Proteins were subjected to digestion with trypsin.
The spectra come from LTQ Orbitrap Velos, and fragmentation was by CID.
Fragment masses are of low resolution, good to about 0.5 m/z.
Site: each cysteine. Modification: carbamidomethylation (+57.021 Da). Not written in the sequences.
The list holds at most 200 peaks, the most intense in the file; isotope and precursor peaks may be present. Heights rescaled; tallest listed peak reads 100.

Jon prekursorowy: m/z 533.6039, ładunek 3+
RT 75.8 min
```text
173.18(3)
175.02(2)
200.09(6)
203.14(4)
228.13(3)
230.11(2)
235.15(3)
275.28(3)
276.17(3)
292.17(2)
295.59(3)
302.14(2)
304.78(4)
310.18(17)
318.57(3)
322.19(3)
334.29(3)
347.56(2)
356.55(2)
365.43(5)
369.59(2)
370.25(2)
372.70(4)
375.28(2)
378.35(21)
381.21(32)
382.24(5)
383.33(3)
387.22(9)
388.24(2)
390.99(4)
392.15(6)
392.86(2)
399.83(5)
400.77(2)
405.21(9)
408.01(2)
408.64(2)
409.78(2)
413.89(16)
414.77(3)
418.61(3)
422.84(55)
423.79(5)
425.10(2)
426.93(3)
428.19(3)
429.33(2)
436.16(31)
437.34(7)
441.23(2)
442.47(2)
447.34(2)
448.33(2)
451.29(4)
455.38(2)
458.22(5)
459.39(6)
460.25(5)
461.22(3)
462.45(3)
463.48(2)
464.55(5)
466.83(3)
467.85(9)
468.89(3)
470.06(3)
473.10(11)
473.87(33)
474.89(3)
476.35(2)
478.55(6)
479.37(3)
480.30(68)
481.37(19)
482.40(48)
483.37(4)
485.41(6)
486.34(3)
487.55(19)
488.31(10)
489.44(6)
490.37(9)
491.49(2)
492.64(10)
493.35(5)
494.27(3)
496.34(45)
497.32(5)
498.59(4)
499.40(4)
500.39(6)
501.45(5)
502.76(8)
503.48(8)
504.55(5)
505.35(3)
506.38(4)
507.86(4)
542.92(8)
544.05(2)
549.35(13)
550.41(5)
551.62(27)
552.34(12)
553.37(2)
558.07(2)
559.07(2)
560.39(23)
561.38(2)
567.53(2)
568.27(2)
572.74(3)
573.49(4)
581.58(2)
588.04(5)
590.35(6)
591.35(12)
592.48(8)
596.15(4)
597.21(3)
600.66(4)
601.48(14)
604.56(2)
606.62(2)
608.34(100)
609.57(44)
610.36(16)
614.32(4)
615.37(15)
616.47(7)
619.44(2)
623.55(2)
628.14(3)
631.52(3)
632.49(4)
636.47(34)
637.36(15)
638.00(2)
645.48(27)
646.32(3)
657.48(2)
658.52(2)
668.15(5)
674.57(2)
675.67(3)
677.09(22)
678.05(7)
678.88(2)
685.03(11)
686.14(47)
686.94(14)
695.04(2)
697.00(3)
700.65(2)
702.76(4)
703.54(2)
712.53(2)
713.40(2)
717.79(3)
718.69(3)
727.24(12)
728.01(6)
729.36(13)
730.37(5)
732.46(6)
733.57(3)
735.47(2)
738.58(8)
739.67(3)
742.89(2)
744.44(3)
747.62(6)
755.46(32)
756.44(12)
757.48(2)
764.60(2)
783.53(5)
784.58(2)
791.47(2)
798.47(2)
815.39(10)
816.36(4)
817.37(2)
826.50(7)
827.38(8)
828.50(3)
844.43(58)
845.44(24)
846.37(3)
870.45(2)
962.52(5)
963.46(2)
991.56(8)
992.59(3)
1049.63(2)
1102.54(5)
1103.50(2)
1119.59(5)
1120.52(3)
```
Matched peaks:
mz,ion
601.48,y5
729.36,y6 +K
844.43,y7 +N(+0.98)
422.84,y7 2+
991.56,y8 +M(+15.99)
496.34,y8 2+
608.34,b5
755.46,b6 +M(+15.99)
378.35,b6 2+
870.45,b7 +N(+0.98)
436.16,b7 2+
549.35,b9 2+ +KV
727.24,b12 2+ +LLE
413.89,y7-H2O 2+
487.55,y8-H2O 2+
730.37,y6 isotope
756.44,b6 isotope
845.44,y7 isotope
992.59,y8 isotope
Top hit: YESVEM(+15.99)N(+0.98)KVLLEK, 0.85; anything else, 0.15
Mods: oxidation on M6 and deamidation on N7; Formula: C70H115N15O25S; Precursor error: -0.7 ppm